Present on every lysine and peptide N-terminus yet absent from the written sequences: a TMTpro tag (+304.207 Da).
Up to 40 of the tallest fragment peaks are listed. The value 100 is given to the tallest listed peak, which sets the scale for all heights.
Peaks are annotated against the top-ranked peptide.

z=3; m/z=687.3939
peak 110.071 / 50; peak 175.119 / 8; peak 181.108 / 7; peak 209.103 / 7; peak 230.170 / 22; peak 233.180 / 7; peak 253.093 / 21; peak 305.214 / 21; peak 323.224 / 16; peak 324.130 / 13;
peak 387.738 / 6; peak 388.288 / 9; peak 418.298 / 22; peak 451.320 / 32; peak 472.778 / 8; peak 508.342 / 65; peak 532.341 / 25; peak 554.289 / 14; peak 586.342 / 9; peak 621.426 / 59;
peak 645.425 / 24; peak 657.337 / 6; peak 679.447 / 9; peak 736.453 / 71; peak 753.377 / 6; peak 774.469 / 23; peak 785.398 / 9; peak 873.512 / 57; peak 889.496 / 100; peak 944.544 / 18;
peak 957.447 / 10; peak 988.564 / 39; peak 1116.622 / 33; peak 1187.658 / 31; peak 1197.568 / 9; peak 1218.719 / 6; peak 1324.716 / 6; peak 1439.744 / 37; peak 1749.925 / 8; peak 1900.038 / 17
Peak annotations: y1 +K (451.320); y2 +G (508.342); y3 +L (621.426); y4 +D (736.453); y5 +H (873.512); y6 +A (944.544); y6 2+ (472.778); y8 2+ +VQ (586.342); b1 +L (418.298); b2 +N (532.341); b3 +L (645.425); b4 +E (774.469); b5 +D (889.496); b6 +V (988.564); b7 +Q (1116.622); b8 +A (1187.658); b9 +H (1324.716); b10 +D (1439.744); AH-CO internal (181.108); AH internal (209.103); HD internal (253.093); AHD internal (324.130); immonium H (110.071); tag ion (305.214)
Peptide: LNLEDVQAHDLGK
P(correct): 99%
Competing matches: none found
PTMs: only the fixed ones | Matched intensity: 83% | Organism: Mus musculus | Neutral mass: 2059.160 Da | Peptide ends: one end was not made by the enzyme | Residues the ladder does not order: none

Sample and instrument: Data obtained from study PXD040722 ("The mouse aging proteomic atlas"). The specimen is from Mus musculus. Sample conditions: strain: C57BL/6J; genotype: wild type; mixed in run: ages 6, 15, 24 and 30 months. Digestion enzyme: trypsin. The experiment used Orbitrap Fusion Lumos as its mass spectrometer.